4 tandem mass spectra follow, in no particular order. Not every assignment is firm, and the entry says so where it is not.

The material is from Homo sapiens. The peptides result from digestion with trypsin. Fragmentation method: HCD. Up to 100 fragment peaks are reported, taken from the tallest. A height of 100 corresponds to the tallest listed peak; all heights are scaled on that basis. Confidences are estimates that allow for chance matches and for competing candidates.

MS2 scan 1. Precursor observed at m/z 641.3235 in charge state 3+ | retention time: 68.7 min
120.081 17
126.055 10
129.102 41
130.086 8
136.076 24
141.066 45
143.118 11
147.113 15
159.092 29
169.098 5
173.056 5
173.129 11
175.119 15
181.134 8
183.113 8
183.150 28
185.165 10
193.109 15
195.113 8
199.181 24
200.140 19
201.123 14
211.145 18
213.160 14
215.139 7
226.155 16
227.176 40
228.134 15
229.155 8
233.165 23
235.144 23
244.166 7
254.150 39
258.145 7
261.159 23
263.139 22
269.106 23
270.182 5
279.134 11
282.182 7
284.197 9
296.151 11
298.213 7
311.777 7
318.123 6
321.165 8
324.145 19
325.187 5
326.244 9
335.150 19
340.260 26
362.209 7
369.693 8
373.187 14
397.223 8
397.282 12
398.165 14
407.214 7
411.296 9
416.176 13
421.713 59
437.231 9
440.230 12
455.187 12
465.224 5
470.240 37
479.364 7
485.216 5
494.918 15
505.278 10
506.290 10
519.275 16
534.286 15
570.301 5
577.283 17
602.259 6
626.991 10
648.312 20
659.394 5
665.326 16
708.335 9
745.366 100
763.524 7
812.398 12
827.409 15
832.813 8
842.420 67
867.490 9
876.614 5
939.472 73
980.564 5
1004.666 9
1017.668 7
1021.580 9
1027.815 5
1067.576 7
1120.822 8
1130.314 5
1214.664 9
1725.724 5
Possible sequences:
1. [Carbamyl]-PLWHMFKPPPALEC[Carbamidomethyl]R, 99%
Precursor mass error: -0.2 ppm; Matched intensity: 44%; Protein: Rho-associated protein kinase 2 (ROCK2, O75116); Taxon: Homo sapiens; Order not fixed by the main ion series: A11-E13
Peak labels: 120.081 (Imm-F), 141.066 (b1), 159.092 (Imm-W), 175.119 (y1), 226.155 (a2), 254.150 (b2), 282.182 (PAL internal), 318.123 (y2-NH3), 335.150 (y2), 373.187 (y6++), 407.214 (MFK internal), 416.176 (HMF internal), 421.713 (y7++), 437.231 (LWH internal), 440.230 (b3), 455.187 (WHM internal), 470.240 (y8++), 494.918 (y12+++), 534.286 (y9++), 577.283 (b4), 602.259 (WHMF internal), 648.312 (y5), 708.335 (b5), 745.366 (y6), 842.420 (y7), 939.472 (y8), 1067.576 (y9)

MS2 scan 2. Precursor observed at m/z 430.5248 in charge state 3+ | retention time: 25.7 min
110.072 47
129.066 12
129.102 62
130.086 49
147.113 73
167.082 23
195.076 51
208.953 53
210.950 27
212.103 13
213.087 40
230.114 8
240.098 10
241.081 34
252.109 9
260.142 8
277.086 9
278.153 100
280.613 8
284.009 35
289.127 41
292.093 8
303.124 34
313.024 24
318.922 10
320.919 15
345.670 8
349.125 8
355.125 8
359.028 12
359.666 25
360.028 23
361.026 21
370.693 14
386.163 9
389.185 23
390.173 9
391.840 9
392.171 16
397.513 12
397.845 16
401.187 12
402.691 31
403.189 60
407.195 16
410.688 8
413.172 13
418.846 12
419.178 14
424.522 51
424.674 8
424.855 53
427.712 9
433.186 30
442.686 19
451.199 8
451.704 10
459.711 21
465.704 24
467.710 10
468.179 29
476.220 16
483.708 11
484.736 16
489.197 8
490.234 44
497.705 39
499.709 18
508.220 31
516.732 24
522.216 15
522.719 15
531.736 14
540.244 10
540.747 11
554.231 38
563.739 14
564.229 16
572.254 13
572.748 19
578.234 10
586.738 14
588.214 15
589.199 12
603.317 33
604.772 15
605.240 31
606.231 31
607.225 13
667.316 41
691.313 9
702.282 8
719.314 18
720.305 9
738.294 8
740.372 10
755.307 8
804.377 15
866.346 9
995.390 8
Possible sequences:
1. QENNHLM[Oxidation]EMK, 99%
Precursor mass error: -1.1 ppm; Matched intensity: 55%; Protein: Rho-associated protein kinase 2 (ROCK2, O75116); Taxon: Homo sapiens; Order not fixed by the main ion series: Q1-E2
Peak labels: 110.072 (Imm-H), 129.102 (y1-H2O), 130.086 (y1-NH3), 147.113 (y1), 230.114 (a2), 240.098 (b2-H2O), 241.081 (b2-NH3), 252.109 (NH internal), 260.142 (y2-H2O), 277.086 (M[Oxidation]E internal), 278.153 (y2), 303.124 (b5-H2O++), 355.125 (b3-NH3), 359.666 (b6-H2O++), 370.693 (y6-CH4SO++), 389.185 (y3-H2O), 390.173 (y3-NH3), 402.691 (y6++), 407.195 (y3), 424.522 (prec-H2O+++), 424.855 (prec-H2O+++ iso1), 427.712 (y7-CH4SO++), 433.186 (b7-H2O++), 451.199 (y7-NH3++), 459.711 (y7++), 468.179 (b4-H2O), 484.736 (y8-CH4SO++), 490.234 (y4-CH4SO), 497.705 (b8-H2O++), 508.220 (y8-NH3++), 516.732 (y8++), 554.231 (y4), 572.254 (y9-H2O++), 603.317 (y5-CH4SO), 605.240 (b5-H2O), 606.231 (b5-NH3), 667.316 (y5), 719.314 (b6-NH3), 740.372 (y6-CH4SO), 804.377 (y6), 866.346 (b7-NH3), 995.390 (b8-NH3)

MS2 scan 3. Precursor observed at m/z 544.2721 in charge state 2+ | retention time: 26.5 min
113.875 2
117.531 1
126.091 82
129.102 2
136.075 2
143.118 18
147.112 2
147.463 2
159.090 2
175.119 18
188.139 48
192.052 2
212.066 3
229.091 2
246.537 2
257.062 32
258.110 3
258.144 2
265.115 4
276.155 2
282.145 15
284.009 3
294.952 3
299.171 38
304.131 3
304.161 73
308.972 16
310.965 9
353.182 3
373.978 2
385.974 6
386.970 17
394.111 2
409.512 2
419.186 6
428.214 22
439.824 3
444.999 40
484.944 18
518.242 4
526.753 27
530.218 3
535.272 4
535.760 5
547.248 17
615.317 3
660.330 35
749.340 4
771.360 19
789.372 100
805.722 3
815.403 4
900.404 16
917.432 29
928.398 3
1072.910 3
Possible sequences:
1. [Acetyl]-KQELQDER, 50%
2. K[Acetyl]QELQDER, 50%
Protein: Rho-associated protein kinase 2 (ROCK2, O75116); Taxon: Homo sapiens
Peak labels, taking the likeliest candidate: 143.118 (a1), 175.119 (y1), 258.110 (QE internal), 282.145 (b2-NH3), 299.171 (b2), 304.161 (y2), 419.186 (y3), 428.214 (b3), 530.218 (y4-NH3), 535.272 (prec-H2O++), 535.760 (prec-NH3++), 547.248 (y4), 660.330 (y5), 771.360 (y6-H2O), 789.372 (y6), 900.404 (y7-NH3), 917.432 (y7)

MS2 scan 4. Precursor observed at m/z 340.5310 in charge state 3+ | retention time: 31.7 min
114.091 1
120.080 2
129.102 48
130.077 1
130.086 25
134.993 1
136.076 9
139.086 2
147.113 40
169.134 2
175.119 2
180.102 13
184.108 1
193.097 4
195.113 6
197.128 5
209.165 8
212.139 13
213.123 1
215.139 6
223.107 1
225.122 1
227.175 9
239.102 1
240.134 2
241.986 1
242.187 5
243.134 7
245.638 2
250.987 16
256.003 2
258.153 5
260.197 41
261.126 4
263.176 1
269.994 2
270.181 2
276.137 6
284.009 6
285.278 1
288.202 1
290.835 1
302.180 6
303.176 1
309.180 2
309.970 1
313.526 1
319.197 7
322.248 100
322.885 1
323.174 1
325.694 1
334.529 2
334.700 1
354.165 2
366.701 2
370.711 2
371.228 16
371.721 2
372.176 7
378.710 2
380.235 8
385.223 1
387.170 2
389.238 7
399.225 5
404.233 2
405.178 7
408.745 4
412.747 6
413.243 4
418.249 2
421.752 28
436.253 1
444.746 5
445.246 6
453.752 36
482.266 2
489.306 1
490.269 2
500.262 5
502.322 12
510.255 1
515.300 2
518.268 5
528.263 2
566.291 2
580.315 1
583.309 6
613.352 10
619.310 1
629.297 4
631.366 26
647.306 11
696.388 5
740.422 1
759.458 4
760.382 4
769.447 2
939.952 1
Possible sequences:
1. IM[Oxidation]KELEIK, 99%
Precursor mass error: -2.1 ppm; Matched intensity: 53%; Protein: Rho-associated protein kinase 2 (ROCK2, O75116); Taxon: Homo sapiens; Order not fixed by the main ion series: none
Peak labels: 129.102 (y1-H2O), 130.086 (y1-NH3), 147.113 (y1), 195.113 (b3++), 197.128 (b2-CH4SO), 242.187 (y2-H2O), 260.197 (y2), 261.126 (b2), 319.197 (prec-CH4SO+++), 334.529 (prec-H2O+++), 354.165 (ELE-H2O internal), 371.228 (y3-H2O), 371.721 (y6-NH3++), 372.176 (ELE internal), 380.235 (y6++), 387.170 (M[Oxidation]KE-H2O internal), 389.238 (y3), 405.178 (M[Oxidation]KE internal), 421.752 (y7-CH4SO++), 444.746 (y7-H2O++), 445.246 (y7-H2O++ iso1), 453.752 (y7++), 490.269 (a4), 502.322 (y4), 518.268 (b4), 613.352 (y5-H2O), 631.366 (y5), 696.388 (b6-CH4SO), 759.458 (y6)